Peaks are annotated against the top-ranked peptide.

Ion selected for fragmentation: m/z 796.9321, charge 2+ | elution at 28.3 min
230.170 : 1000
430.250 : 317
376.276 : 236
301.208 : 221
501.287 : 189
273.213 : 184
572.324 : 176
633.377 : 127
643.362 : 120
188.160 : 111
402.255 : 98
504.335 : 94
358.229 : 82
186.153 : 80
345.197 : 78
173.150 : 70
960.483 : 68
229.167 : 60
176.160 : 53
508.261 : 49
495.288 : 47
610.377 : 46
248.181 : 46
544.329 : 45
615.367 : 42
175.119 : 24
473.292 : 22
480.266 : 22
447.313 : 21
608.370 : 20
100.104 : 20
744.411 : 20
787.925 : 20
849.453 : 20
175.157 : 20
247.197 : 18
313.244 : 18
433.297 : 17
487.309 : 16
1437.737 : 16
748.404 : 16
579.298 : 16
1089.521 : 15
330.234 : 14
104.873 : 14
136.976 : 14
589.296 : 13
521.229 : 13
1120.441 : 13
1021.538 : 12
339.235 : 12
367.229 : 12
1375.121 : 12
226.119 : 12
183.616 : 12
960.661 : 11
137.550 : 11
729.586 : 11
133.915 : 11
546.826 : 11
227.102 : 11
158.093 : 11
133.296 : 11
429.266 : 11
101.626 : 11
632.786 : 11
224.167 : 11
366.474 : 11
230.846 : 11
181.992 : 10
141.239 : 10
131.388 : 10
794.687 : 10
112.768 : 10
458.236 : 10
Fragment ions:
376.276: y1 +K[TMT6plex]
504.335: y2 +Q
633.377: y3 +E
748.404: y4 +D
849.453: y5 +T
1021.538: y7 +AT
301.208: b1 +[TMT6plex]-A
430.250: b2 +E
501.287: b3 +A
572.324: b4 +A
643.362: b5 +A
744.411: b6 +T
960.483: b8 +TD
1089.521: b9 +E
487.309: y2-NH3
615.367: y3-H2O
273.213: a1
402.255: a2
473.292: a3
544.329: a4
787.925: parent-H2O 2+
230.170: whole tag
Candidates: {"[TMT6plex]-AEAAATTDEQK[TMT6plex]": 0.99}
Modified residues: a TMT 6/10/11-plex tag on the N-terminus and a TMT 6/10/11-plex tag on K11
Molecular formula: C61[13C]8H115N15[15N]2O25
Calculated mass: 1591.8459 Da
Backbone bonds with an ion: 10 of 10
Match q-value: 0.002
Termini: one end was not made by the enzyme
Residues the ladder does not order: none

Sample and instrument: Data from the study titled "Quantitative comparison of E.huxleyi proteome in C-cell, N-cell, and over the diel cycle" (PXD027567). The analysed material came from Emiliania huxleyi. Protease for the digest: trypsin. Mass spectrometer Q Exactive HF, fragmentation HCD.